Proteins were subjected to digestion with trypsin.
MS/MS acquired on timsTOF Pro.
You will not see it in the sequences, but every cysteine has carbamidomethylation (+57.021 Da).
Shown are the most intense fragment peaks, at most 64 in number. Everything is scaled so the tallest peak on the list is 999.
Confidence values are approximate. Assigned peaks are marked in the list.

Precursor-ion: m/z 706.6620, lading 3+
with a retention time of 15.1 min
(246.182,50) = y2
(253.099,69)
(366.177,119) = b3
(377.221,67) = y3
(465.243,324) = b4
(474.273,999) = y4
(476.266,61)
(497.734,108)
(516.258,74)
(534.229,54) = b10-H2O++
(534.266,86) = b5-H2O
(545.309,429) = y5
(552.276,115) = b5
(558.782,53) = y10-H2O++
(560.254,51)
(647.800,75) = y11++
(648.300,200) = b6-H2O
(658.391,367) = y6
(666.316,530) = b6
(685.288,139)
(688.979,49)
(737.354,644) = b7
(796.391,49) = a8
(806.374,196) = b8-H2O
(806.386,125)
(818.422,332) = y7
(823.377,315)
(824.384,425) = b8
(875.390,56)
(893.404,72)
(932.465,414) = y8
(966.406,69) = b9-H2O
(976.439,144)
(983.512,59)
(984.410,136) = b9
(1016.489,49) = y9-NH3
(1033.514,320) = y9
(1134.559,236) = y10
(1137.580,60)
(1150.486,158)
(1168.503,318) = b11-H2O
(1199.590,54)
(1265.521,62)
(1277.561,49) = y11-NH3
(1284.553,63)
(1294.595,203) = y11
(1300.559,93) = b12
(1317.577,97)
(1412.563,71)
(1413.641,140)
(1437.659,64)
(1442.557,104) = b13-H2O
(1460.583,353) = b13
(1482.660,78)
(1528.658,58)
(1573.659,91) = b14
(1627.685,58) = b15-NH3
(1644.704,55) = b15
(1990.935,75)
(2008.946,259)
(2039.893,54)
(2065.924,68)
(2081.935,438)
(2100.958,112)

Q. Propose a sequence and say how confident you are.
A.
1. HDIVSNASCTTNCLAPMVK (confident, 99%)